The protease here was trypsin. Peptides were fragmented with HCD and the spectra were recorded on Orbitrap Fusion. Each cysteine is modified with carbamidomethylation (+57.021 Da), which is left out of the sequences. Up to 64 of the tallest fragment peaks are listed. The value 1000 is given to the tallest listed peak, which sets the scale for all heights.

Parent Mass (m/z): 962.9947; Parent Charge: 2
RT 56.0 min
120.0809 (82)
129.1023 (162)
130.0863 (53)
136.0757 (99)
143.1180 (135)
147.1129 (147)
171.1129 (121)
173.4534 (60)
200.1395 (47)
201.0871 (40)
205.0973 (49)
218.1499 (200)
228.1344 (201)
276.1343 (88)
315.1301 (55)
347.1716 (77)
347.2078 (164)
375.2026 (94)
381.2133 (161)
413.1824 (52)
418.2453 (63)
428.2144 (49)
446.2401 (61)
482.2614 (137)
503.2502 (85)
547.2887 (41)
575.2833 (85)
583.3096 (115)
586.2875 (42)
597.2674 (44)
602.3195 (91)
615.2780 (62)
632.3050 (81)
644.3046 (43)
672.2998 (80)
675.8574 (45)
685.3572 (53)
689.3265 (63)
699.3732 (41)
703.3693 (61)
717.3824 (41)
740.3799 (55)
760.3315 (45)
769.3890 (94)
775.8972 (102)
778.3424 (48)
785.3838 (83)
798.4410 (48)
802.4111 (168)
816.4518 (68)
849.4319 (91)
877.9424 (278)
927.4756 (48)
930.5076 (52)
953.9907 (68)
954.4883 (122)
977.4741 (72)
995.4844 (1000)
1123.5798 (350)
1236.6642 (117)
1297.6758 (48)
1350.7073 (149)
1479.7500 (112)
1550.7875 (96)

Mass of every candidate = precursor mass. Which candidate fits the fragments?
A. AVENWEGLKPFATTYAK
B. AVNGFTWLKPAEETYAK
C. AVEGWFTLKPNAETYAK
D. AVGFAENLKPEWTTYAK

AVGFAENLKPEWTTYAK, option D. Tally of matched b and y ions: 8 for A, 7 for B, 7 for C and 26 for D.

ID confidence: confident
Fragment matches:
120.0809  immonium F
129.1023  y1-H2O
130.0863  y1-NH3
136.0757  immonium Y
143.1180  a2
147.1129  y1
171.1129  b2
200.1395  a3
201.0871  int(AE)
205.0973  int(GF)
218.1499  y2
228.1344  b3
276.1343  int(GFA)
315.1301  int(AEN)
347.2078  a4
375.2026  b4
381.2133  y3
413.1824  int(PEW)
418.2453  a5
428.2144  int(AENL)
446.2401  b5
482.2614  y4
547.2887  a6
575.2833  b6
583.3096  y5
615.2780  int(PEWTT)
672.2998  b7-NH3
675.8574  y11^2
689.3265  b7
740.3799  y12^2
769.3890  y6
775.8972  y13^2
778.3424  int(PEWTTY)
785.3838  b8-NH3
802.4111  b8
849.4319  y14^2
877.9424  y15^2
927.4756  y16^2
930.5076  b9
953.9907  precursor-H2O^2
954.4883  precursor-NH3^2
977.4741  y8-H2O
995.4844  y8
1123.5798  y9
1236.6642  y10
1350.7073  y11
1479.7500  y12
1550.7875  y13